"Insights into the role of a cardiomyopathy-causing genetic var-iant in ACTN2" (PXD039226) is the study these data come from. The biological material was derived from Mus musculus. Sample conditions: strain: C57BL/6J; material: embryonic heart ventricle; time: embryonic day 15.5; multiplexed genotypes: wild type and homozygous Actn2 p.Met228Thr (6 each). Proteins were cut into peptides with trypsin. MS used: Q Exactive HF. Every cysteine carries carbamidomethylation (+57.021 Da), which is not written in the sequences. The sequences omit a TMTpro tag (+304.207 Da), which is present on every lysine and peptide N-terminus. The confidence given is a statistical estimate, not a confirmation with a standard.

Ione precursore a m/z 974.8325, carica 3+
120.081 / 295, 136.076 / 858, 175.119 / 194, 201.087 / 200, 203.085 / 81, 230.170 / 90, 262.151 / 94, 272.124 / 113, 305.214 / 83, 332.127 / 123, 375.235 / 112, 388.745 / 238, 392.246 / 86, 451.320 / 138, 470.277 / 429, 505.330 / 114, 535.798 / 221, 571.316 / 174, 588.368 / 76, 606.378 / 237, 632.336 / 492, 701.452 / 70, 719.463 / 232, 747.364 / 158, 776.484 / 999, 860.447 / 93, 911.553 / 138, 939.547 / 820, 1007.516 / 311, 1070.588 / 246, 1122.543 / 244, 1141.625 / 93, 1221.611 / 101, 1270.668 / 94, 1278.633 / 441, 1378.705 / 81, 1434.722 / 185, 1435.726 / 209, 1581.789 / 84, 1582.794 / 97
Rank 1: SLTLGYMAEAFGVGVDFIDQELSR [99%]
Formula: C125[13C]7H205N29[15N]2O41S
Calculated monoisotopic mass: 2921.4806 Da
Mass error: -1.7 ppm
Explained intensity: 85%
Backbone bonds with an ion: 21 of 23
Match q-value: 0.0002
Neutral mass: 2921.476 Da
Order taken from the database: G12-V13, Q20-E21
Ions assigned: immonium F = 120.08; immonium Y = 136.08; y(1) = 175.12; internal AE = 201.09; internal MA = 203.09; y(2) = 262.15; internal AEA = 272.12; intact tag = 305.21; internal MAE = 332.13; y(3) = 375.24; b(1) = 392.25; b(2) = 505.33; b(3)-H2O = 588.37; b(3) = 606.38; y(5) = 632.34; b(4)-H2O = 701.45; b(4) = 719.46; y(6) = 747.36; b(5) = 776.48; y(7) = 860.45; a(6) = 911.55; b(6) = 939.55; y(8) = 1007.52; b(7) = 1070.59; y(9) = 1122.54; b(8) = 1141.63; y(10) = 1221.61; b(9) = 1270.67; y(11) = 1278.63; y(13) = 1434.72; y(13) 13C = 1435.73; y(14) = 1581.79; y(14) 13C = 1582.79